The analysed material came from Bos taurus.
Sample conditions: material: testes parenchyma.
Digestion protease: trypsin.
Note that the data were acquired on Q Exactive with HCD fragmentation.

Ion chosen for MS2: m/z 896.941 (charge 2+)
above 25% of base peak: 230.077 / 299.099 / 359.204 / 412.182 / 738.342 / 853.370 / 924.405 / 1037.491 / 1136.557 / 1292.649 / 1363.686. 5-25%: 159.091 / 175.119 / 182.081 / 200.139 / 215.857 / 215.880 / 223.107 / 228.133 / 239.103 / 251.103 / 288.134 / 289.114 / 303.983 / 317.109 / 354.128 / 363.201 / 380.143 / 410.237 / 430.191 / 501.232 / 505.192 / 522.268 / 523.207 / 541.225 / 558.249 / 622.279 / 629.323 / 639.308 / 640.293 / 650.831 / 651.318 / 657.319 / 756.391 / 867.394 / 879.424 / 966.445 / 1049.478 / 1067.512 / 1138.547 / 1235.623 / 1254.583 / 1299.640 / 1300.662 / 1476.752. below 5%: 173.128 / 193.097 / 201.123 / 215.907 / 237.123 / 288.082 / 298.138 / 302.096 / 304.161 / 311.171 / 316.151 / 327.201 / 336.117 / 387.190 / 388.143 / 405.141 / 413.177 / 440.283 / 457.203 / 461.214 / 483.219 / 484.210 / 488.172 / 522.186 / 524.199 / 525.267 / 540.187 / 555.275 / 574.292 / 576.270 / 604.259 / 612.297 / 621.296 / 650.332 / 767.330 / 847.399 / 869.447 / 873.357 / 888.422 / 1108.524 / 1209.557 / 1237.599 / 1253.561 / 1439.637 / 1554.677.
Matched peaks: y1 = 175.119 | y3 = 359.204 | y4 = 522.268 | y6 = 738.342 | y7 = 853.370 | y8 = 924.405 | y9 = 1037.491 | y10 = 1136.557 | y11 = 1235.623 | y12 = 1292.649 | y13 = 1363.686 | b2 = 230.077 | b3 = 317.109 | b4 = 430.191 | b5 = 501.232 | b6 = 558.249 | b7 = 657.319 | b8 = 756.391 | b3-H2O = 299.099 | b4-H2O = 412.182 | b5-H2O = 483.219 | b6-NH3 = 541.225 | b7-H2O = 639.308 | b7-NH3 = 640.293 | b13-NH3 = 1254.583 | a3 = 289.114 | a7 = 629.323 | p-NH3++ = 888.422 | SL-CO internal = 173.128 | SL internal = 201.123 | AGV internal = 228.133 | DSL-H2O internal = 298.138 | DSL internal = 316.151 | AGVV internal = 327.201 | SEY internal = 380.143 | DSLA internal = 387.190
Peptide matches: {"NDSLAGVVIADSEYPSR": "99%"}
Mods: none
Chemical formula: C76H121N21O29
Calculated monoisotopic mass: 1791.8639 Da
Share of listed intensity explained: 67%
Backbone bonds with an ion: 13 of 16
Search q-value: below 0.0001
Taxon: Bos taurus
Precursor neutral mass: 1791.867 Da
Probable second peptide in the scan: AKYPDYEVTWADDGY [z=2] - y1 = 182.081 | b2 = 200.139 | y2 = 239.103 | y3 = 354.128 | b3 = 363.201 | b7 = 867.394 | b13 = 1554.677